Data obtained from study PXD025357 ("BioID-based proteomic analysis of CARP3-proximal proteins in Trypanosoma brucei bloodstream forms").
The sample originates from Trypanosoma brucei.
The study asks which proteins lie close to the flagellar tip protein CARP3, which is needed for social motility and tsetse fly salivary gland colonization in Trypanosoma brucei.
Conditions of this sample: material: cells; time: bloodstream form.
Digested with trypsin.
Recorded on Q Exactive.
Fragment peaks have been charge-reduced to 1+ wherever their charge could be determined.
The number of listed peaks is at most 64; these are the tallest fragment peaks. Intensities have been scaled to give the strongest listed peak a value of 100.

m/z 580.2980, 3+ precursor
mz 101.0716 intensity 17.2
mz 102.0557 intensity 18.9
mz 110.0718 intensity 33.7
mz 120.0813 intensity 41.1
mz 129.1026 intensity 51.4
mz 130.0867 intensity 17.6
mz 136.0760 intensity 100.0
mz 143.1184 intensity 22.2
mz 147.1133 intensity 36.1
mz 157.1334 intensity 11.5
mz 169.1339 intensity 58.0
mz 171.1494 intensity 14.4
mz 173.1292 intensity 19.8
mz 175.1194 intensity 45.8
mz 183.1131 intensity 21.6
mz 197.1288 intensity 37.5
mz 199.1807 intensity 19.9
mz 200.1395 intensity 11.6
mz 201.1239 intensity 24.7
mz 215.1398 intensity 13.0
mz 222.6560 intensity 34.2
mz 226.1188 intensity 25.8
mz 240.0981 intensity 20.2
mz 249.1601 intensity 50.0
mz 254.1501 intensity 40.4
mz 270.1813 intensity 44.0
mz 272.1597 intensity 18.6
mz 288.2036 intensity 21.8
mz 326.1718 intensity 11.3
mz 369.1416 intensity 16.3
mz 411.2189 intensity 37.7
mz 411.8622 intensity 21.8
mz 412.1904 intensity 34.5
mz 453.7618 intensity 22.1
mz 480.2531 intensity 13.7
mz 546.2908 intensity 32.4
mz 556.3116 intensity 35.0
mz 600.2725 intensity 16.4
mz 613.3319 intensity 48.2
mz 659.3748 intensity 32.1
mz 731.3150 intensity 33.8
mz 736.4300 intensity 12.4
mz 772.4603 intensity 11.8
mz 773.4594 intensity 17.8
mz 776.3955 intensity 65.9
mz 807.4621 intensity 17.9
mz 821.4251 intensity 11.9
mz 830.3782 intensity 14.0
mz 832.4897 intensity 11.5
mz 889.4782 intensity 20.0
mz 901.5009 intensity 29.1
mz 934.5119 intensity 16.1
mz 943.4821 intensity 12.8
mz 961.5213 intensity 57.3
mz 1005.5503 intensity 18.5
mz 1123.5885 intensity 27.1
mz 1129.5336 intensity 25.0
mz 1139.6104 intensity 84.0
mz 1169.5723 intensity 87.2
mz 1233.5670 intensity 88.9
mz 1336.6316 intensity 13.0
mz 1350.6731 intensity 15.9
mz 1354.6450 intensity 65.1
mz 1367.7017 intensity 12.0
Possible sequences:
1. LSALPQGELVMSGDGHK [high, 99%]
Precursor mass error: +0.1 ppm
Backbone bonds with an ion: 9 of 16
From protein: Uncharacterized protein (Tb10.61.2920, Q388K3)
Organism: Trypanosoma brucei
Residues the ladder does not order: L1-S2, P5-Q6, G7-E8, S12-H16
Interpreted peaks:
mz 101.0716 intensity 17.2 <imm. Q>
mz 102.0557 intensity 18.9 <imm. E>
mz 110.0718 intensity 33.7 <imm. H>
mz 120.0813 intensity 41.1 <?>
mz 129.1026 intensity 51.4 <y1-H2O>
mz 130.0867 intensity 17.6 <y1-NH3>
mz 136.0760 intensity 100.0 <?>
mz 143.1184 intensity 22.2 <?>
mz 147.1133 intensity 36.1 <y1>
mz 157.1334 intensity 11.5 <?>
mz 169.1339 intensity 58.0 <?>
mz 171.1494 intensity 14.4 <?>
mz 173.1292 intensity 19.8 <a2>
mz 175.1194 intensity 45.8 <?>
mz 183.1131 intensity 21.6 <b2-H2O>
mz 197.1288 intensity 37.5 <?>
mz 199.1807 intensity 19.9 <?>
mz 200.1395 intensity 11.6 <?>
mz 201.1239 intensity 24.7 <b2>
mz 215.1398 intensity 13.0 <?>
mz 222.6560 intensity 34.2 <?>
mz 226.1188 intensity 25.8 <?>
mz 240.0981 intensity 20.2 <?>
mz 249.1601 intensity 50.0 <?>
mz 254.1501 intensity 40.4 <b3-H2O>
mz 270.1813 intensity 44.0 <?>
mz 272.1597 intensity 18.6 <b3>
mz 288.2036 intensity 21.8 <?>
mz 326.1718 intensity 11.3 <?>
mz 369.1416 intensity 16.3 <?>
mz 411.2189 intensity 37.7 <?>
mz 411.8622 intensity 21.8 <?>
mz 412.1904 intensity 34.5 <?>
mz 453.7618 intensity 22.1 <?>
mz 480.2531 intensity 13.7 <?>
mz 546.2908 intensity 32.4 <?>
mz 556.3116 intensity 35.0 <?>
mz 600.2725 intensity 16.4 <y6>
mz 613.3319 intensity 48.2 <?>
mz 659.3748 intensity 32.1 <?>
mz 731.3150 intensity 33.8 <y7>
mz 736.4300 intensity 12.4 <?>
mz 772.4603 intensity 11.8 <?>
mz 773.4594 intensity 17.8 <?>
mz 776.3955 intensity 65.9 <?>
mz 807.4621 intensity 17.9 <?>
mz 821.4251 intensity 11.9 <?>
mz 830.3782 intensity 14.0 <y8>
mz 832.4897 intensity 11.5 <?>
mz 889.4782 intensity 20.0 <?>
mz 901.5009 intensity 29.1 <?>
mz 934.5119 intensity 16.1 <?>
mz 943.4821 intensity 12.8 <y9>
mz 961.5213 intensity 57.3 <?>
mz 1005.5503 intensity 18.5 <?>
mz 1123.5885 intensity 27.1 <?>
mz 1129.5336 intensity 25.0 <y11>
mz 1139.6104 intensity 84.0 <b11>
mz 1169.5723 intensity 87.2 <?>
mz 1233.5670 intensity 88.9 <?>
mz 1336.6316 intensity 13.0 <y13-H2O>
mz 1350.6731 intensity 15.9 <?>
mz 1354.6450 intensity 65.1 <y13>
mz 1367.7017 intensity 12.0 <?>